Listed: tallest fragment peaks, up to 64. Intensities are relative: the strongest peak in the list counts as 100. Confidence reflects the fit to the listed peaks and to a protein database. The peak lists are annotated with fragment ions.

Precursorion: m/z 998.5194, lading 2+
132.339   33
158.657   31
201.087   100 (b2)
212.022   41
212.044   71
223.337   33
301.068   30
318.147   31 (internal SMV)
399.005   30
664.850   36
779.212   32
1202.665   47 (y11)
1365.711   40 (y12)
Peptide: EAISMVYNDIELLGSITK
Conf.: 60%
Also possible: another sequence or form (40%)
Measured neutral mass: 1995.024 Da

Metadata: The sample derives from Bacillus subtilis subsp. subtilis str. 168. Recorded for this sample: strain: 168. Digestion of the proteins employed trypsin. Mass spectrometer: Q Exactive.